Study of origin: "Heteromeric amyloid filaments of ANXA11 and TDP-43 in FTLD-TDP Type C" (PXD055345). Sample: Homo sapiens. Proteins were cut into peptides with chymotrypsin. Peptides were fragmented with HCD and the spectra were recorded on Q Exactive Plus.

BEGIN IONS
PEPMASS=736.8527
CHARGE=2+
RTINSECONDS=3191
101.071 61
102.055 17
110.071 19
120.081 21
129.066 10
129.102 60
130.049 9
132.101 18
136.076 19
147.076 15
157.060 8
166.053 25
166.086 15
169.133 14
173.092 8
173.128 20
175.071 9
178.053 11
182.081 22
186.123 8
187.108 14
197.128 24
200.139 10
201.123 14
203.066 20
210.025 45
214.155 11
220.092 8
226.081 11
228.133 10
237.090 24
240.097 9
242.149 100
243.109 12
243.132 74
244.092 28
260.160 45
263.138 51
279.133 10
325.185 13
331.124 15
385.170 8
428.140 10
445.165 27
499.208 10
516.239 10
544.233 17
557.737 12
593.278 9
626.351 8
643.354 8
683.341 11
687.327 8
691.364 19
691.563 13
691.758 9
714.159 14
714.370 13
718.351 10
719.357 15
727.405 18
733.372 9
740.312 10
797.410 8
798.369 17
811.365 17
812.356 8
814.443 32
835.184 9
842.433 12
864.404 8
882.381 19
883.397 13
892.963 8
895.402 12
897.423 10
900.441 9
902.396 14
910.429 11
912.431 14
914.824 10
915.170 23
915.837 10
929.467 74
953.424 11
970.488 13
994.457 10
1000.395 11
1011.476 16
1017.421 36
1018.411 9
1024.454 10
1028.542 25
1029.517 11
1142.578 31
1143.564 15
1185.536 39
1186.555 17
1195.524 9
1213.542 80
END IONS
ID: SDQNVDSRDPVQL
Est. probability: 99%
PTMs: none
Molecular formula: C59H97N19O25
Precursor mass error: +0.4 ppm
Residues whose order the peaks leave open: S1-D2
Fragment annotation: immonium Q at 101.071; y1 at 132.101; a2 at 175.071; b2 at 203.066; y2-H2O at 242.149; y2-NH3 at 243.132; y2 at 260.160; PVQ internal at 325.185; b3 at 331.124; b4-NH3 at 428.140; b4 at 445.165; a5 at 516.239; b5 at 544.233; b10 2+ at 557.737; y6 at 727.405; y7-NH3 at 797.410; y7 at 814.443; b8 at 902.396; y8-NH3 at 912.431; y8 at 929.467; b9-NH3 at 1000.395; b9 at 1017.421; y9 at 1028.542; y10 at 1142.578; b11-H2O at 1195.524; b11 at 1213.542